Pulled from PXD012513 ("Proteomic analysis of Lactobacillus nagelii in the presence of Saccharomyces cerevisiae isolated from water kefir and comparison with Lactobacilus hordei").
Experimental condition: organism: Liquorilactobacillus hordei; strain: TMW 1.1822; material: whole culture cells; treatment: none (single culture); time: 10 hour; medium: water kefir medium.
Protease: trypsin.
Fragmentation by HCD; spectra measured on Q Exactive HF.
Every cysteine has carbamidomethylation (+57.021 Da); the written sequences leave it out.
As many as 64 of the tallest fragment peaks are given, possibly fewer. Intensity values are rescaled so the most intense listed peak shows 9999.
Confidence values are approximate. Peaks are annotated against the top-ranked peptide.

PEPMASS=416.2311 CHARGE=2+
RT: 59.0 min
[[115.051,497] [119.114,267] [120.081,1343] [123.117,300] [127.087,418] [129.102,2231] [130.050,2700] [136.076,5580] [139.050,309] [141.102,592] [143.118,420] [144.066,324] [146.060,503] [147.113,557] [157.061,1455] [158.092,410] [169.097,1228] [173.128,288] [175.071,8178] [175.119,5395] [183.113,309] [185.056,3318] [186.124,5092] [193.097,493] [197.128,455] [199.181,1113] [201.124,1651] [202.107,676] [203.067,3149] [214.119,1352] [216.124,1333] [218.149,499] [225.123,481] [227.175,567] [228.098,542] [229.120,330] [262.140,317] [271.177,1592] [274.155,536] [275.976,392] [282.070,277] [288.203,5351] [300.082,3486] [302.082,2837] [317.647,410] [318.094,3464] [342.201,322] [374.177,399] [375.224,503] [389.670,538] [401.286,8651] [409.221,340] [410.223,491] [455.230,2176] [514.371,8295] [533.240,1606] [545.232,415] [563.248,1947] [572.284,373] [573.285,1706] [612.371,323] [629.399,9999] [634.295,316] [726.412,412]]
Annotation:
y1 175.119
y2 288.203
y3 401.286
y4 514.371
y5 629.399
b2 203.067
b3 318.094
y1-NH3 158.092
y2-NH3 271.177
y5-NH3 612.371
b2-H2O 185.056
b3-H2O 300.082
a2 175.071
internal LI-CO 199.181
internal DL-CO 201.124
internal LI 227.175
internal DL 229.120
internal DLI 342.201
Possible identities:
1. DSDLILR [99%]
Mods: none
Chemical formula: C35H62N10O13
Calculated mass: 830.4498 Da
Mass error: -2.6 ppm
Bond coverage: 5 of 6
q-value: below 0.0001
Organism: Liquorilactobacillus hordei
Observed mass: 830.448 Da